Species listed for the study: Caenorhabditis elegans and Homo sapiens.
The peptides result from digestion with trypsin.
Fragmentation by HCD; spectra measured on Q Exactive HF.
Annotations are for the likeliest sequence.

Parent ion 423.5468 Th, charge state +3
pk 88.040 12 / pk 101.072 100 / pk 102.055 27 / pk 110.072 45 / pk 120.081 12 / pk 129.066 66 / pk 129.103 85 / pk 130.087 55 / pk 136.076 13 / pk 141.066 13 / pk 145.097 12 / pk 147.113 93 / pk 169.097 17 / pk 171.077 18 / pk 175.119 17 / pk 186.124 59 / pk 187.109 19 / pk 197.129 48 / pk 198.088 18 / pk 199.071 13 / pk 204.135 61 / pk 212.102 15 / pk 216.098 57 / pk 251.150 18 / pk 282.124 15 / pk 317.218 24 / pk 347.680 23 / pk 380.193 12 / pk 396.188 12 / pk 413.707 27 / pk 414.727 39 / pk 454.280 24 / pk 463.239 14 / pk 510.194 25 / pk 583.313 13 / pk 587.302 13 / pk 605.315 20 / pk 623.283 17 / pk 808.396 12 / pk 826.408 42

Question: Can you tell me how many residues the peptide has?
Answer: 12 residues in total.

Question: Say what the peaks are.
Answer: [(88.04, "imm D"), (101.07, "a2"), (102.06, "imm E"), (110.07, "imm H"), (129.07, "b2"), (129.10, "y1-H2O"), (130.09, "y1-NH3"), (147.11, "y1"), (186.12, "y2-H2O"), (187.11, "y2-NH3"), (198.09, "TN-H2O internal"), (204.14, "y2"), (212.10, "b3-H2O"), (216.10, "TN internal"), (251.15, "HI internal"), (317.22, "y3"), (347.68, "y6-NH3++"), (380.19, "EHI internal"), (413.71, "y7++"), (454.28, "y4"), (463.24, "y8++"), (510.19, "DQEH internal"), (808.40, "y7-H2O"), (826.41, "y7")]

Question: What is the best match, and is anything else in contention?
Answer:
1) GATNVDQEHIGK, probability 99%

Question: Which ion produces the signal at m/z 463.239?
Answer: m/z 463.239 = y8++; the last 8 residues (VDQEHIGK), charge 2+.